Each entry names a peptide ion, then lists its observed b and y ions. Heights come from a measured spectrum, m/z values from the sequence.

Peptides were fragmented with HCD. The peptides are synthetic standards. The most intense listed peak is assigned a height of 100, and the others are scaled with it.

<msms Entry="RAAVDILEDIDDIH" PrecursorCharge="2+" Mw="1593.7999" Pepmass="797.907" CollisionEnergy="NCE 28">
<mass>156.077 269.161 384.188 492.261 499.215 513.278 612.299 626.362 663.830 727.326 739.446 868.489 983.516 1082.536 1096.600 1211.627 1326.654 1439.738</mass>
<height>100 34 9 3 6 17 9 6 3 6 9 9 20 6 3 9 49 37</height>
<ann>"y1" "y2" "y3" "b9^2" "y4" "b5" "y5" "b6" "b12^2" "y6" "b7" "b8" "b9" "y9" "b10" "b11" "b12" "b13"</ann>
</msms>

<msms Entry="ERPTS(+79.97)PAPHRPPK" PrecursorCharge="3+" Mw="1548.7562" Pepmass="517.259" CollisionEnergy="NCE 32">
<mass>147.113 244.166 286.151 317.693 341.218 366.219 401.738 450.264 484.251 497.319 632.814 634.378 731.431 802.468 819.340</mass>
<height>2 2 7 11 11 100 4 34 6 13 2 23 72 6 6</height>
<ann>"y1" "y2" "b2" "y5^2" "y3" "y6^2" "y7^2" "y8^2" "b4" "y4" "y11^2" "y5" "y6" "y7" "b7"</ann>
</msms>

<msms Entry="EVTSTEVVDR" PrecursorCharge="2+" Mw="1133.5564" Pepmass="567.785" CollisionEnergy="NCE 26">
<mass>175.119 229.118 290.146 330.166 359.690 389.214 403.206 417.198 453.730 488.283 503.264 518.246 617.325 647.288 718.373 805.405 906.453</mass>
<height>10 47 21 12 7 43 6 3 26 46 2 3 53 2 51 51 100</height>
<ann>"y1" "b2" "y2" "b3" "y6^2" "y3" "y7^2" "b4" "y8^2" "y4" "y9^2" "b5" "y5" "b6" "y6" "y7" "y8"</ann>
</msms>

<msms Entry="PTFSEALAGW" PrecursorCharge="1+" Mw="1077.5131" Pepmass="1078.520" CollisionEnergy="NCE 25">
<mass>199.108 262.119 333.156 346.176 433.208 446.240 517.277 562.251 633.288 646.320 733.352 746.372 817.409 874.430 880.420</mass>
<height>4 2 3 13 13 3 5 35 100 3 5 89 96 37 3</height>
<ann>"b2" "y2" "y3" "b3" "b4" "y4" "y5" "b5" "b6" "y6" "y7" "b7" "b8" "b9" "y8"</ann>
</msms>